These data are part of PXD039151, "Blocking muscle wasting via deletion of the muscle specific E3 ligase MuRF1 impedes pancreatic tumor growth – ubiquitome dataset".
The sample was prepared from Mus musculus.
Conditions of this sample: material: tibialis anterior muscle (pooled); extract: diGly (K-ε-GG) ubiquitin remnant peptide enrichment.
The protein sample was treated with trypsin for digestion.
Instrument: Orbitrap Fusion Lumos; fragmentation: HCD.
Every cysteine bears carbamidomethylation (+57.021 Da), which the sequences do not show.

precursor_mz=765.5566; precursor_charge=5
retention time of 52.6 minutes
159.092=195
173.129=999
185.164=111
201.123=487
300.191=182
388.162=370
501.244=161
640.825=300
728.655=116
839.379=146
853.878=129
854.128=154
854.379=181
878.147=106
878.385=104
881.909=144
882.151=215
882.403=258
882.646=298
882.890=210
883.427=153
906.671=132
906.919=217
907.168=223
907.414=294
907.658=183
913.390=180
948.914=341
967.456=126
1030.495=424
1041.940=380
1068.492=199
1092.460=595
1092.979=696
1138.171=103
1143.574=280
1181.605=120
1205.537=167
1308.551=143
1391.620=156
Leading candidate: SLVLQRPQTWGDCVTWACHHWHTQYCNNIR
Confidence in the match: 90%
Molecular formula: C167H243N53O46S3; Calculated mass: 3822.7467 Da; Matched intensity: 43%; Cleavages seen: 11 of 29; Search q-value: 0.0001; Protein: Ubiquitin-like modifier-activating enzyme 1 (Uba1, Q02053); Neutral mass: 3822.747 Da; Order not fixed by the main ion series: S1-L2, L4-V14, C18-H20, Y25-R30
Annotation: 159.092 imm. W; 173.129 a2; 201.123 b2; 300.191 b3; 728.655 y16^3; 839.379 y6; 913.390 y13^2; 948.914 y14^2; 967.456 y7; 1041.940 y15^2; 1068.492 y8; 1092.460 y16^2; 1205.537 y9; 1391.620 y10
Another precursor seems to contribute: SYHIFYQIMSNK, charge 2, m/z 765.87; its peaks: 388.162 b3; 501.244 b4; 883.427 y7; 1030.495 y8